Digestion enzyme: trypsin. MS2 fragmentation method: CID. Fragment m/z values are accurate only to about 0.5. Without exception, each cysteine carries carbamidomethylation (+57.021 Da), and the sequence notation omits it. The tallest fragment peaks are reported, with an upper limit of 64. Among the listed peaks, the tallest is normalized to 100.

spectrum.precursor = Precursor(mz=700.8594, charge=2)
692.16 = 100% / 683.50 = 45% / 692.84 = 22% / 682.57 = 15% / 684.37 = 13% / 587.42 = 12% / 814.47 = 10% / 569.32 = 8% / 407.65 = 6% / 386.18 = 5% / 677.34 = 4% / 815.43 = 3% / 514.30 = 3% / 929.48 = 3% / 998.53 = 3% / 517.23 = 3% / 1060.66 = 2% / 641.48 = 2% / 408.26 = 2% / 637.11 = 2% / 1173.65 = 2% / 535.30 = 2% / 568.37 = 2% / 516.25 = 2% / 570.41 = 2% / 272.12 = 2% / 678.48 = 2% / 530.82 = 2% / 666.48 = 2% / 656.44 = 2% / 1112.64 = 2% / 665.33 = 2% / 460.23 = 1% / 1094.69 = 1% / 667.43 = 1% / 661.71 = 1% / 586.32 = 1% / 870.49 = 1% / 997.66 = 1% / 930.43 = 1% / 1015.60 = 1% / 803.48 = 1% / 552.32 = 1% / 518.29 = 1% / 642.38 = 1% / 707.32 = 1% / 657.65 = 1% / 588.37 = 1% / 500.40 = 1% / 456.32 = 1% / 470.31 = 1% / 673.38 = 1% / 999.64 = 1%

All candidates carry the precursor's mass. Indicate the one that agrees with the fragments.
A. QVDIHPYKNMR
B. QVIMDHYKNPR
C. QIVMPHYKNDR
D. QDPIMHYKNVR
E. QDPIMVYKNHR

B
Match counts for b and y ions: 4 for A, 13 for B, 6 for C, 5 for D and 5 for E.

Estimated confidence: confident, 99%
Peak annotations:
y3: 386.18
y6(2+): 407.65
y4: 514.30
b5-H2O: 569.32
b5-H2O M+1: 570.41
y9(2+) or b5: 587.42
y10(2+): 637.11
y5: 677.34
y5 M+1: 678.48
p-H2O(2+): 692.16
p-NH3(2+): 692.84
y6: 814.47
y6 M+1: 815.43
y7: 929.48
y7 M+1: 930.43
b8-NH3: 998.53
b8-NH3 M+1: 999.64
y8: 1060.66
y9: 1173.65